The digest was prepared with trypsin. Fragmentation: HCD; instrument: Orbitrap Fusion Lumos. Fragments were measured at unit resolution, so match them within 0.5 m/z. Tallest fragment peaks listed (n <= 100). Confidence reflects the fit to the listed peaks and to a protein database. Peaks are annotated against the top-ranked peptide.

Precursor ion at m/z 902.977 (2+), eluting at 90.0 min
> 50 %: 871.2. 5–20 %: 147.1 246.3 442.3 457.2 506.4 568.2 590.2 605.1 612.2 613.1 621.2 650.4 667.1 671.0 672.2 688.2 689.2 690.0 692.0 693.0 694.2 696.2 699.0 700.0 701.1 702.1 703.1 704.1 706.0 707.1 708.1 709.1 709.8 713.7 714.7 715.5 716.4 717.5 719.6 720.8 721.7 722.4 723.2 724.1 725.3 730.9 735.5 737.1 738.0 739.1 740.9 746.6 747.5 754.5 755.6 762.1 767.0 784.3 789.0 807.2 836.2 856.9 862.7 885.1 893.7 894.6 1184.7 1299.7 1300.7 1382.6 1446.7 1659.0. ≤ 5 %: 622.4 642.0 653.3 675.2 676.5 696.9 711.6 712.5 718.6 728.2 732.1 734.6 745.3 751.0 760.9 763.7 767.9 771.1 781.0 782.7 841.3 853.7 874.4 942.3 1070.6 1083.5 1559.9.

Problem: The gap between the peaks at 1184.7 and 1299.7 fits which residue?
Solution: A gap of 115.0 fits aspartate (D), residue mass 115.0.

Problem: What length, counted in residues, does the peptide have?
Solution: The peptide is 15 residues long.

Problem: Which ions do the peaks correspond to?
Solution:
mz,ion
147.1,y(1) +K
246.3,y(2) +V
506.4,y(4) +M[Oxidation]L
722.4,y(6) +TD
1083.5,b(9)
1184.7,b(10) +T
1299.7,b(11) +D
650.4,b(11)^2
1446.7,b(12) +M[Oxidation]
724.1,b(12)^2
1559.9,b(13) +L
1659.0,b(14) +V
1300.7,b(11) isotope

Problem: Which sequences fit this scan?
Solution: NTIEELNRLTDM[Oxidation]LVK
Certainty: 98%

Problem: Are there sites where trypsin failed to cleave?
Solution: 1: after R8.

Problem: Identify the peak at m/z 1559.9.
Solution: The peak at m/z 1559.9 is assigned to b(13), which represents the first 13 residues (NTIEELNRLTDML), charge 1+.